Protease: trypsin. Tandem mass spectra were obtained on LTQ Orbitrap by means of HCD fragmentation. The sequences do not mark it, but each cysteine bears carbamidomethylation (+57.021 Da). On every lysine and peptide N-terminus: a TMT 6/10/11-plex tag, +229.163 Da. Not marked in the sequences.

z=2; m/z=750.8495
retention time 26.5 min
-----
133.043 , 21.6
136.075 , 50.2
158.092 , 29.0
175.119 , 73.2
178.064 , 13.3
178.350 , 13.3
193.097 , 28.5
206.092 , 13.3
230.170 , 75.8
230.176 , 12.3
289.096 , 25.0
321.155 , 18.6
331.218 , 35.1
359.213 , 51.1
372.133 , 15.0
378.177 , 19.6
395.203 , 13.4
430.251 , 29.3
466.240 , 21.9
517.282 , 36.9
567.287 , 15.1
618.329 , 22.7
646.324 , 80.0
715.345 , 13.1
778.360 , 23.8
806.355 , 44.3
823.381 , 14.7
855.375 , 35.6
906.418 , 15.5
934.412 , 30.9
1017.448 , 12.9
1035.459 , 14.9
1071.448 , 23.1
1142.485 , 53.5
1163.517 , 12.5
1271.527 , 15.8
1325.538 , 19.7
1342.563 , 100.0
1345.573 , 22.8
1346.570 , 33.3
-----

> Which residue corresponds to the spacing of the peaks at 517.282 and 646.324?
The distance between the peaks is 129.042, which fits the residue mass of glutamate (E), 129.043.

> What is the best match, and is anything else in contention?
EASECQTAGYR - 99%

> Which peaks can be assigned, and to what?
imm(C(cam)) at 133.043, imm(Y) at 136.075, y1-NH3 at 158.092, y1 at 175.119, whole tag at 230.170, internal-CQ at 289.096, y2-NH3 at 321.155, a1 at 331.218, b1 at 359.213, y3-NH3 at 378.177, y3 at 395.203, b2 at 430.251, y4 at 466.240, b3 at 517.282, y5 at 567.287, a4 at 618.329, b4 at 646.324, a5 at 778.360, b5 at 806.355, y7 at 855.375, a6 at 906.418, b6 at 934.412, b7-H2O at 1017.448, b7 at 1035.459, y9 at 1071.448, y10 at 1142.485, b9 at 1163.517

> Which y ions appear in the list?
y1, y3, y4, y5, y7, y9 and y10.